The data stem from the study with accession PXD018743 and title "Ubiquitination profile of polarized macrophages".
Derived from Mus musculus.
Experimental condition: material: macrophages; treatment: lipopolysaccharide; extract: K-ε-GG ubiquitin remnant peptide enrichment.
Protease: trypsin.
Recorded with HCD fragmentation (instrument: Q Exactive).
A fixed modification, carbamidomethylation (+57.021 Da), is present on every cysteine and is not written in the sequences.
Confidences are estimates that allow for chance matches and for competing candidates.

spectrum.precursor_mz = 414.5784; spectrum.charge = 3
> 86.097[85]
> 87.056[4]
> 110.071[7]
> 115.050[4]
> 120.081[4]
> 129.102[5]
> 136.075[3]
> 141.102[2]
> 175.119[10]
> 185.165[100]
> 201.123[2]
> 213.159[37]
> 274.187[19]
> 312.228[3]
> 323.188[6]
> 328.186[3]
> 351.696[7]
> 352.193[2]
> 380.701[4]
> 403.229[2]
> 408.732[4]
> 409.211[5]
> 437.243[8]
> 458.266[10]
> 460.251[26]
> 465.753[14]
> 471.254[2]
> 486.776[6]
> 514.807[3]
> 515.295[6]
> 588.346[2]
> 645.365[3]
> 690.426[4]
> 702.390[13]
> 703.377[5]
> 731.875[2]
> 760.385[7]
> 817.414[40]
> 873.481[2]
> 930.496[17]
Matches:
* VIVLDK(+114.04)GEVR	near certain
Monoisotopic mass: 1240.7139 Da
Mass error: -0.5 ppm
Intensity explained: 79%
Cleavages seen: 8 of 9
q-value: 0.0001
From protein: Multidrug resistance-associated protein 1 (Abcc1, O35379)
Residues: 1494-1503
Organism: Mus musculus
Measured neutral mass: 1240.713 Da
Order taken from the database: V1-I2
Peak assignments: 86.10 is imm. L/I | 175.12 is y1 | 185.17 is a2 | 213.16 is b2 | 274.19 is y2 | 312.23 is b3 | 328.19 is int VLD | 351.70 is y5^2 | 403.23 is y3 | 409.21 is y6^2 | 460.25 is y4 | 465.75 is y7^2 | 471.25 is int LDK(+114.04) | 702.39 is y5 | 817.41 is y6 | 930.50 is y7